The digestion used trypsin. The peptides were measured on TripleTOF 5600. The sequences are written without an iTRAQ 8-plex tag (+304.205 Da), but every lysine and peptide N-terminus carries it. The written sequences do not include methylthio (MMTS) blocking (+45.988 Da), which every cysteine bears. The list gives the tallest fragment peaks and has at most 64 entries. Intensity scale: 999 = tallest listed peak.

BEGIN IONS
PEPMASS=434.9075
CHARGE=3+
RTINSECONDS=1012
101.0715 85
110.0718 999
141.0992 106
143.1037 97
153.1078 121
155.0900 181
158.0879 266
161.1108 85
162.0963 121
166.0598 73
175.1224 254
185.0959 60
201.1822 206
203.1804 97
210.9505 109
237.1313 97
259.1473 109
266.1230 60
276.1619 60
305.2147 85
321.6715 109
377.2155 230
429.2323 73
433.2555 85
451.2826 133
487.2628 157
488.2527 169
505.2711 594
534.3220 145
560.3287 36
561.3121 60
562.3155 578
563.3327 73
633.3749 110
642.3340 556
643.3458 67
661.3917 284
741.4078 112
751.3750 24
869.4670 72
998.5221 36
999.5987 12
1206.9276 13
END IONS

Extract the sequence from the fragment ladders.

The precursor ion (m/z 434.9075, charge 3+) has a neutral mass of 1301.701 Da.

For the y series, read from the C-terminus and start from water plus a proton (19.018):
y1 175.1224: +156.1046 = R
y2 276.1619: +101.0395 = T
y3 377.2155: +101.0536 = T
y4 505.2711: +128.0556 = Q
y5 642.3340: +137.0629 = H
y6 741.4078: +99.0738 = V
y7 869.4670: +128.0592 = Q
MH+ - last y ion: 433.24 = E with the terminal +304.21

The b series goes from the N-terminus, and its starting value is a proton (1.007):
b2 562.3155: +561.3082 = a gap (could be A + W, or E + Q, after taking off the terminal +304.21, in either order)
b3 661.3917: +99.0762 = V

The assignment is EQVHQTTR, and calculation gives its mass as 1301.699 Da.

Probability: 0.99
Peak labels:
mz,ion
110.07,Imm-H
505.27,y4
562.32,b2
642.33,y5
661.39,b3
175.12,y1
377.22,y3
488.25,y4-NH3
487.26,y4-H2O
534.32,a2
741.41,y6
633.37,a3
321.67,y5++
101.07,Imm-Q
305.21,whole tag
429.23,p-NH3+++
869.47,y7
276.16,y2